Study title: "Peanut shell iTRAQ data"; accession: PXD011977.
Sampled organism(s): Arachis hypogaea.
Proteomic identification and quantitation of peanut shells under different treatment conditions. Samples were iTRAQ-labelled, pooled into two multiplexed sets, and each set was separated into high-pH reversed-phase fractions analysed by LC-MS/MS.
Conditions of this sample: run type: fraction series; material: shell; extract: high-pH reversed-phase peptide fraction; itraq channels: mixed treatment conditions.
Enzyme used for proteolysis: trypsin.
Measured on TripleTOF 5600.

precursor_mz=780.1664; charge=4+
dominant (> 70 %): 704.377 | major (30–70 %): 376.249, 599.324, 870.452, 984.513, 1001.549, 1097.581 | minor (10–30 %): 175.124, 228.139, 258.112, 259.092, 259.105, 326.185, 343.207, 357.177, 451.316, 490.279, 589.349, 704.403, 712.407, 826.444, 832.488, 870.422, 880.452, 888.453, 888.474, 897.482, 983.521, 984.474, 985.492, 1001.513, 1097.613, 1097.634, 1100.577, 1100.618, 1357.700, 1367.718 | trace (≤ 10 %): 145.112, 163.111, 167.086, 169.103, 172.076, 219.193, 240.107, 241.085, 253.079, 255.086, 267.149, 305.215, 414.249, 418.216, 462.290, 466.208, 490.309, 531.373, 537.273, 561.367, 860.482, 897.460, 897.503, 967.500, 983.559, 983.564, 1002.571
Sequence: [+304.2054]-ANVDPSLVQEVFFGNVLSANLGQAPAR (99%)
Modifications: an iTRAQ 8-plex tag on the N-terminus
Chemical formula: C132[13C]7H221N38[15N]O42
Calculated monoisotopic mass: 3116.6562 Da
Precursor error: -6.3 ppm
Share of listed intensity explained: 53%
Backbone bonds with an ion: 16 of 26
Precursor neutral mass: 3116.636 Da
Assigned peaks: {"326.185": "y3-NH3", "343.207": "y3", "357.177": "int VQE", "376.249": "b1", "414.249": "y4", "462.290": "a2", "466.208": "int FFGN", "561.367": "a3", "589.349": "b3", "599.324": "y6", "704.377": "b4", "712.407": "y7", "826.444": "y8", "870.452": "b6-H2O", "880.452": "y9-NH3", "888.474": "b6", "897.482": "y9", "967.500": "y10-NH3", "983.559": "b7-H2O", "984.513": "y10", "1001.549": "b7", "1097.613": "y11", "1100.618": "b8", "1357.700": "b10", "1367.718": "y14"}